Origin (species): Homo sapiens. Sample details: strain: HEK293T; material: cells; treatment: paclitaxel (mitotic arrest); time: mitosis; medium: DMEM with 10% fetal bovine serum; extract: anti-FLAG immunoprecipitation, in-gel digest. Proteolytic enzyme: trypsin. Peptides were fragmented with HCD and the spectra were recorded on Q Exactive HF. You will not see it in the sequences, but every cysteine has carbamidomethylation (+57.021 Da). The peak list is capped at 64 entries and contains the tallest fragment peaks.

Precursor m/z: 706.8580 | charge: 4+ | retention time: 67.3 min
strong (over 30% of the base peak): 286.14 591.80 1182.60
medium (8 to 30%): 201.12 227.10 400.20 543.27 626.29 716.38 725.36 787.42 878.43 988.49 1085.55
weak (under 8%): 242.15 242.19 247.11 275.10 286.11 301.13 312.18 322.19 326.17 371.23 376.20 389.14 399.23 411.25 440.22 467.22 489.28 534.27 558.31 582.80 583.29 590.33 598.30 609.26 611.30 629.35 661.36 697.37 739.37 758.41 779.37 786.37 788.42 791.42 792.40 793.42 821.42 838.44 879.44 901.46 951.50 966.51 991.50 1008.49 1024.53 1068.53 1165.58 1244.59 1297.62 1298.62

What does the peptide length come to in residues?
It contains 25 residues.

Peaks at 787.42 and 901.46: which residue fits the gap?
The step is 114.04; asparagine (N) has residue mass 114.04 and matches it.

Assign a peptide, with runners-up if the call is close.
GIDIPEVNWVLQYDPPSNASAFVHR (prob. 99%)

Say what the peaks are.
312.18 y2, 411.25 y3, 558.31 y4, 629.35 y5, 716.38 y6, 787.42 y7, 901.46 y8, 988.49 y9, 1085.55 y10, 543.27 y10^2+, 1182.60 y11, 591.80 y11^2+, 1297.62 y12, 286.14 b3, 399.23 b4, 838.44 b8, 1024.53 b9, 1068.53 y10-17, 534.27 y10-18^2+, 1165.58 y11-17, 582.80 y11-18^2+, 583.29 y11-17^2+, 786.37 y14-17^2+, 821.42 b8-17, 371.23 a4, 227.10 internal PE, 242.15 internal LQ, 301.13 internal NW, 326.17 internal DIP, 400.20 internal VNW, 440.22 internal PEVN, 467.22 internal PPSNA, 626.29 internal PEVNW, 725.36 internal PEVNWV, 1298.62 y12 isotope

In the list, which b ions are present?
b3, b4, b8 and b9.

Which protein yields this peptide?
ATP-dependent RNA helicase DDX55 (DDX55, Q8NHQ9), residues 331 to 355.

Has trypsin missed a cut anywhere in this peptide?
None.

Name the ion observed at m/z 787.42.
Assignment for m/z 787.42: y7, i.e. the last 7 residues (ASAFVHR), charge 1+.